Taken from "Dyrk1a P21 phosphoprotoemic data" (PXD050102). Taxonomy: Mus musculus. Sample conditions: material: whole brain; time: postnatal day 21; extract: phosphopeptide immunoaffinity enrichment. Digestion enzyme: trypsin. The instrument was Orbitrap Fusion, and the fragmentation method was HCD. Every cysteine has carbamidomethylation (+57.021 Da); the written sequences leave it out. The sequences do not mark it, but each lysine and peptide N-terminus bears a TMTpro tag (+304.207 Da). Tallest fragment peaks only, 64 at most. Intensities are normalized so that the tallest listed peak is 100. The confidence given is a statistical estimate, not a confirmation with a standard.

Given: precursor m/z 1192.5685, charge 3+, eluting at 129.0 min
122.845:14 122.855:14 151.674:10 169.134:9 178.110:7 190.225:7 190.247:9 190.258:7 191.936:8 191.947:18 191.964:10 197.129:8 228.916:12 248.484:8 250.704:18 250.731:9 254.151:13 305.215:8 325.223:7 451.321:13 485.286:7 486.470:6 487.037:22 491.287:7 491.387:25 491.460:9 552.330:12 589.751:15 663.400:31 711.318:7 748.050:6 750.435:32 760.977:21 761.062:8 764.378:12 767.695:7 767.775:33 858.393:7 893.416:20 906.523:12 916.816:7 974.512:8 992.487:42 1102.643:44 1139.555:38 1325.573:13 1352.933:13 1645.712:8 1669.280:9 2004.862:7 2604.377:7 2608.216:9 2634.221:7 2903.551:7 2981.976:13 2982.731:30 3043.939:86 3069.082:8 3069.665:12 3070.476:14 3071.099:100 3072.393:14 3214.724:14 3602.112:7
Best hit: ENTDEVFPDEQLS[+79.9663]DGENGIPVGVSPDK (0.90)
Modifications: phosphorylation on S13; Molecular formula: C138[13C]14H238N33[15N]4O59P; Explained intensity: 26%; Cleavages seen: 9 of 26; From protein: Tau-tubulin kinase 2 (Ttbk2, Q3UVR3)
Peak annotations: 254.151 int(PVG), 305.215 tag ion, 451.321 y1, 663.400 y3, 750.435 y4, 764.378 b4, 893.416 b5, 906.523 y6, 992.487 b6, 1102.643 y8, 1139.555 b7